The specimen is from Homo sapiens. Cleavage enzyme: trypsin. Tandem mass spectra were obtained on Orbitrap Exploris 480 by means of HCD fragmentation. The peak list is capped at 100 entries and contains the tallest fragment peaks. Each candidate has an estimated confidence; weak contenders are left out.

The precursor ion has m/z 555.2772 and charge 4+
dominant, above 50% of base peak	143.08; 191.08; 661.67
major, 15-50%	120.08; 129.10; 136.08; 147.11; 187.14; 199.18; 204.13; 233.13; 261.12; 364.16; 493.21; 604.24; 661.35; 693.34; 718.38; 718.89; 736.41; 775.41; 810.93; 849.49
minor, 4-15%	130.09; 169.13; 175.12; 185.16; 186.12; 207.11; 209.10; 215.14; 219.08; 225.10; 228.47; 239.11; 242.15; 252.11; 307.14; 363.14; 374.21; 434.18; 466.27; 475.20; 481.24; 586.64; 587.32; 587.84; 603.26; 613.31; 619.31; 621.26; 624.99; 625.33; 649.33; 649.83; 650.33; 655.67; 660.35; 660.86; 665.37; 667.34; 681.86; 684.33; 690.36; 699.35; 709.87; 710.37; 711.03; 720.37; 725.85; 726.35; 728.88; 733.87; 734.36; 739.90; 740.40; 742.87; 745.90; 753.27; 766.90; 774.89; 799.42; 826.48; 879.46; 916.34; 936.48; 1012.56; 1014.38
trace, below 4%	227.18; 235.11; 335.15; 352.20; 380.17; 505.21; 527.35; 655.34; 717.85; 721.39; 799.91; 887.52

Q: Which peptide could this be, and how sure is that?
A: SMQNHAAVFRVGSVLQEGCGK 99%

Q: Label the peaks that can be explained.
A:
* 191.08 = a2
* 129.10 = y1-H2O
* 775.41 = y15^2
* 810.93 = y16^2
* 204.13 = y2
* 693.34 = b13^2
* 364.16 = y4
* 120.08 = imm(F)
* 604.24 = y6-NH3
* 493.21 = y5
* 147.11 = y1
* 734.36 = y7
* 742.87 = b14^2
* 690.36 = y13^2
* 684.33 = b13-H2O^2
* 586.64 = y17^3
* 130.09 = y1-NH3
* 621.26 = y6
* 219.08 = b2
* 739.90 = y14^2
* 186.12 = y2-H2O
* 307.14 = y3
* 711.03 = y20^3
* 879.46 = y17^2
* 733.87 = b14-H2O^2
* 475.20 = y5-H2O
* 650.33 = b12^2 iso1
* 799.42 = b15^2
* 649.83 = b12^2
* 603.26 = y6-H2O
* 766.90 = y15-NH3^2
* 667.34 = y19^3
* 936.48 = y18^2
* 242.15 = internal-AAV
* 380.17 = internal-QNH
* 335.15 = b6^2